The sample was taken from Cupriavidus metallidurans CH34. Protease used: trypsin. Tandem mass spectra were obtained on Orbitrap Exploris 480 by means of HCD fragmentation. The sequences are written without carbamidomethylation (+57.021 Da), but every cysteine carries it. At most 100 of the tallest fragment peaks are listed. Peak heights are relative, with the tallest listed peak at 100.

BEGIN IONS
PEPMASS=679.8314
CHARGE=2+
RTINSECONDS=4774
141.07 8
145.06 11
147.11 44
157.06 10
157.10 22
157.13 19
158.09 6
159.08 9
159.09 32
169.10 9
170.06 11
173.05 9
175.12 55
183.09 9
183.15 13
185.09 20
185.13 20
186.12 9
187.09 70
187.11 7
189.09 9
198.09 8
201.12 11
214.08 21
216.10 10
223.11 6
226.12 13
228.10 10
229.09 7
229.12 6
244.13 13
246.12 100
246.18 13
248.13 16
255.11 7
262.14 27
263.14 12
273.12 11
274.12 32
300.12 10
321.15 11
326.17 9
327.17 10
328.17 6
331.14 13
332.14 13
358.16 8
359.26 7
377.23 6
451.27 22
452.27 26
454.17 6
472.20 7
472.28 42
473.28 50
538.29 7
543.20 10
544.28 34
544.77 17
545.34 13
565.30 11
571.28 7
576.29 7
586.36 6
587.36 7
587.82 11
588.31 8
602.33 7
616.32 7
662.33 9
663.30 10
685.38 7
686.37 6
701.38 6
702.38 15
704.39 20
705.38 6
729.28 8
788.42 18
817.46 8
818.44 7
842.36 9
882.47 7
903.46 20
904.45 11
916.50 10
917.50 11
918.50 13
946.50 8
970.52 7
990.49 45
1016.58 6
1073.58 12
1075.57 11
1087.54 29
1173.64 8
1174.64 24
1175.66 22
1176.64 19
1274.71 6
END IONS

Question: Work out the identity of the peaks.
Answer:
m/z 145.06: a2
m/z 147.11: y1
m/z 159.09: Imm-W
m/z 173.05: b2
m/z 244.13: a3
m/z 246.18: y2
m/z 359.26: y3
m/z 544.28: y10(2+)
m/z 545.34: y4
m/z 788.42: y7
m/z 903.46: y8
m/z 990.49: y9
m/z 1087.54: y10

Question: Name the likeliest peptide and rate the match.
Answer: GDVPSN[Deamidated]GADWLVK - firm

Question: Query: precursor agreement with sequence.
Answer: Theory gives m/z 679.8330; the error is then -2.3 ppm.

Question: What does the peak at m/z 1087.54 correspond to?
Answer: The annotation at m/z 1087.54 is y10, which stands for the last 10 residues (PSNGADWLVK), charge 1+.

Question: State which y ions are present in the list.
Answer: y1, y2, y3, y4, y7, y8, y9 and y10.

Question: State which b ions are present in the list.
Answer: b2.